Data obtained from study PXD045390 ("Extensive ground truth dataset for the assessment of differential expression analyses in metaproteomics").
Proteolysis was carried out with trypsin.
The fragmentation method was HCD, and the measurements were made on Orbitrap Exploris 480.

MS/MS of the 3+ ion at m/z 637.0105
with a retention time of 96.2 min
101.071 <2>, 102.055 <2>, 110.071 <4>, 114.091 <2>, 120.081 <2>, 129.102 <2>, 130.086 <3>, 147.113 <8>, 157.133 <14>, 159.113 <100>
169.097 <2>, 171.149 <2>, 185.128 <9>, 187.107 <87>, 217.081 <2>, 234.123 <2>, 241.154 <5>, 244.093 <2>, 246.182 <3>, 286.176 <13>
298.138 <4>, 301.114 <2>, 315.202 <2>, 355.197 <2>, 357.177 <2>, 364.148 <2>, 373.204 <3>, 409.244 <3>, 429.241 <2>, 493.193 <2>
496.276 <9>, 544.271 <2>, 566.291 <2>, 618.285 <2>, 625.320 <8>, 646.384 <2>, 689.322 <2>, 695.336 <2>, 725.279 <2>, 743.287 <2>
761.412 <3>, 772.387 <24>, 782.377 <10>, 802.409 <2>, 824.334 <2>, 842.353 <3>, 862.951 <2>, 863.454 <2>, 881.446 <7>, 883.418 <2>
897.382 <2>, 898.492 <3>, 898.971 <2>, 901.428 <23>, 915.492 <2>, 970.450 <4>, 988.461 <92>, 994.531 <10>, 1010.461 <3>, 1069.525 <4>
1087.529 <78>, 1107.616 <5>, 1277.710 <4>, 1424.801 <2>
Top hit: LAGDQFGLILVSEHNPAK
Assignment confidence: 99%
Modifications: none; Mass error: -0.4 ppm; Matched intensity: 16%; Bonds covered: 12 of 17; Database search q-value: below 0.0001; Neutral mass: 1908.010 Da; Order not fixed by the main ion series: L1-A2, G3-D4, S12-H14, P16-A17
Marked peaks: [(157.133, "a2"), (994.531, "y9"), (782.377, "y7"), (185.128, "b2"), (147.113, "y1"), (881.446, "y8"), (1107.616, "y10"), (110.071, "imm H"), (1277.710, "y12"), (130.086, "y1-NH3"), (315.202, "y3"), (915.492, "b9"), (129.102, "y1-H2O"), (802.409, "b8"), (863.454, "y16(2+)+i"), (120.081, "imm F"), (429.241, "y4"), (102.055, "imm E"), (101.071, "imm Q"), (357.177, "b4"), (689.322, "b7"), (862.951, "y16(2+)"), (1424.801, "y13")]
Probably co-isolated: SVVSEFESYVK/2 at m/z 637.32, with b2 187.107, y2 246.182, b3 286.176, y3 409.244, y4 496.276, y5 625.320, y6 772.387, y7 901.428, y8 988.461, y9 1087.529